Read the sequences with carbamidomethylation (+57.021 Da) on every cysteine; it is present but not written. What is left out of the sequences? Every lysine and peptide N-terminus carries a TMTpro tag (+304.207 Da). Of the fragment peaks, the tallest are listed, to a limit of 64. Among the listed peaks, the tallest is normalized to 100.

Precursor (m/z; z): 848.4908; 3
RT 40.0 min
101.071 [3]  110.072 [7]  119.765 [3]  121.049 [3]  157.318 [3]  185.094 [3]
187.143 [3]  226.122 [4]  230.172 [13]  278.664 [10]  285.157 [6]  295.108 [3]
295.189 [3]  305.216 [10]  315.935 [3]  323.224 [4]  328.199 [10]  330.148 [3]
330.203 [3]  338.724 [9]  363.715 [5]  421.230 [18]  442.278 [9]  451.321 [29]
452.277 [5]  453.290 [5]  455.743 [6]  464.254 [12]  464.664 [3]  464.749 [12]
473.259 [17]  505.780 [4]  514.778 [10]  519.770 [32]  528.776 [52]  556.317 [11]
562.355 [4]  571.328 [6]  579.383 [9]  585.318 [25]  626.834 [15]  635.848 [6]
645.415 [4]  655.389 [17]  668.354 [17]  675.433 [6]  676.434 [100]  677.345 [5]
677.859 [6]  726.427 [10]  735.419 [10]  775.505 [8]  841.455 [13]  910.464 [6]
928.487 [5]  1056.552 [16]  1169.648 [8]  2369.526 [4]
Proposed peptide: HNVADSQITTIGNLVPQK
Assignment confidence: 99%
Mods: only the fixed ones | Formula: C99[13C]14H189N27[15N]4O34 | Error: +5.6 ppm | Bond coverage: 13 of 17 | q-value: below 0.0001 | Protein's organism: Mus musculus | Measured neutral mass: 2542.451 Da
Marked peaks:
ion	m/z
y1	451.32
y2	579.38
y3	676.43
y3²⁺	338.72
y4	775.51
b1	442.28
b2	556.32
b2²⁺	278.66
b3	655.39
b3²⁺	328.20
b4	726.43
b4²⁺	363.72
b5	841.46
b5²⁺	421.23
b6	928.49
b6²⁺	464.75
b7	1056.55
b7²⁺	528.78
b8	1169.65
b8²⁺	585.32
b9²⁺	635.85
y2-NH3	562.36
y3-NH3²⁺	330.20
b6-H2O	910.46
b6-H2O²⁺	455.74
b7-H2O²⁺	519.77
b9-H2O²⁺	626.83
b10-NH3²⁺	677.86
PQ internal	226.12
NVA internal	285.16
imm. Q	101.07
imm. H	110.07
whole tag	305.22

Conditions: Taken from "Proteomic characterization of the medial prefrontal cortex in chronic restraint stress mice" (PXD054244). The sample analysed here came from Mus musculus. Conditions of this sample: material: medial prefrontal cortex. Enzyme used for proteolysis: trypsin. Acquired on Orbitrap Fusion Lumos.